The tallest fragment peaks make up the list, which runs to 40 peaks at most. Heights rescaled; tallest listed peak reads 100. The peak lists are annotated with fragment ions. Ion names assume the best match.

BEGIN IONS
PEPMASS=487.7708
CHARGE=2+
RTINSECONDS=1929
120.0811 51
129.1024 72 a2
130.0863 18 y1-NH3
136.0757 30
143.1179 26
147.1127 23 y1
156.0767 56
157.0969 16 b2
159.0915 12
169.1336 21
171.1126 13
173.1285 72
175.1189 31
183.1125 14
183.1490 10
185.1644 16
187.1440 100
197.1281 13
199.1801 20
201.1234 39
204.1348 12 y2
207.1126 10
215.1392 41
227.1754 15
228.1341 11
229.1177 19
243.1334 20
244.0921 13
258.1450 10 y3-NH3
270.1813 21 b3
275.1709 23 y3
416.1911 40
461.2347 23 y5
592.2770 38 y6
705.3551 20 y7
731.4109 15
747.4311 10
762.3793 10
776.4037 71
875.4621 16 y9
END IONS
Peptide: VGLLMGEAGK
Confidence in the match: confident, 99%
Modifications: none | Molecular formula: C42H75N11O13S | Calculated mass: 973.5267 Da | Cleavages seen: 8 of 9 | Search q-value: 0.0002 | Protein: Very long-chain specific acyl-CoA dehydrogenase, mitochondrial (Acadvl, P50544) | Stretches of unproven order: G6-E7

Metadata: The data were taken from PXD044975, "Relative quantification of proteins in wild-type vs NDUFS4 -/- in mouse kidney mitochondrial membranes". This sample is of Mus musculus origin. Sample conditions: material: kidney mitochondrial membranes; genotype: Ndufs4 knockout (-/-); health: Leigh syndrome model; time: age 4-5 weeks. The sample was digested using trypsin. The peptide ions were fragmented by HCD; the mass spectrometer was Q Exactive HF.